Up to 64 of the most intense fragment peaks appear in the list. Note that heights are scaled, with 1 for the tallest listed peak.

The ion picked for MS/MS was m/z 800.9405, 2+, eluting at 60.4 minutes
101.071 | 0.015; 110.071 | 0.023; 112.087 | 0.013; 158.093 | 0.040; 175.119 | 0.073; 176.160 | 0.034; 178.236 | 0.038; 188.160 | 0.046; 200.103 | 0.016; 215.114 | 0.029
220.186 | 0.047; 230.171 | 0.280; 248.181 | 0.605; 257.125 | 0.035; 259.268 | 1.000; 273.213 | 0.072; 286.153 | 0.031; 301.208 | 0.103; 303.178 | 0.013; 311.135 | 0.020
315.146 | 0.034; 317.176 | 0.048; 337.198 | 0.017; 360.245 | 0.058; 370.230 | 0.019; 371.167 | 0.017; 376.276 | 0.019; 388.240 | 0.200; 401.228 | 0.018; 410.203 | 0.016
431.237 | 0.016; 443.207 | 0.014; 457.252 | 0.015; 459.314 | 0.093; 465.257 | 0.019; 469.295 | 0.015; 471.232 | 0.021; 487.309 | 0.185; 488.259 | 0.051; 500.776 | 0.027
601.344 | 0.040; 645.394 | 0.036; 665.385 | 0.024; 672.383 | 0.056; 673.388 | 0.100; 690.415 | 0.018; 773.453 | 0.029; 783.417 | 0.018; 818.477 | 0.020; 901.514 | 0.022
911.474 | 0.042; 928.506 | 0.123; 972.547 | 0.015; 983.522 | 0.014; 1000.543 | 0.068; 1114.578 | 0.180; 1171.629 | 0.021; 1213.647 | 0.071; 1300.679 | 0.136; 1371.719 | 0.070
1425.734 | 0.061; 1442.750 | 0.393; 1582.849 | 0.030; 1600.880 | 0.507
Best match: (tmt)-ASVWQQALGGAAGR
Estimated confidence: very strong, 99%
Mods: a TMT 6/10/11-plex tag on the N-terminus
Explained intensity: 51%
Bond coverage: 10 of 13
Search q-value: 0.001
Source protein: Uncharacterized FAD-linked oxidoreductase YgaK (ygaK, Q796Y5)
Residues: 336-349
Taxon: Bacillus subtilis
Neutral mass: 1599.866 Da
Labelled peaks: [(1600.880, "precursor"), (230.171, "cleaved tag"), (388.240, "b2"), (487.309, "b3"), (1114.578, "y11"), (1300.679, "y13"), (928.506, "y10"), (301.208, "b1"), (673.388, "b4"), (459.314, "a3"), (175.119, "y1"), (273.213, "a1"), (1213.647, "y12"), (1000.543, "b7"), (360.245, "a2"), (672.383, "y8"), (488.259, "y6"), (911.474, "y10-NH3"), (601.344, "y7"), (158.093, "y1-NH3"), (645.394, "a4"), (257.125, "int GGAA"), (286.153, "y3-NH3"), (215.114, "y2-NH3"), (471.232, "y6-NH3"), (370.230, "b2-H2O"), (783.417, "y9-NH3"), (200.103, "int GAA"), (431.237, "y5"), (101.071, "Q immonium"), (469.295, "b3-H2O"), (972.547, "a7"), (443.207, "int WQQ"), (983.522, "b7-NH3"), (112.087, "R-NH3 immonium"), (303.178, "y3")]

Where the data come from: Species sampled: Bacillus subtilis PY79. The protease used was trypsin. Spectra from Orbitrap Fusion.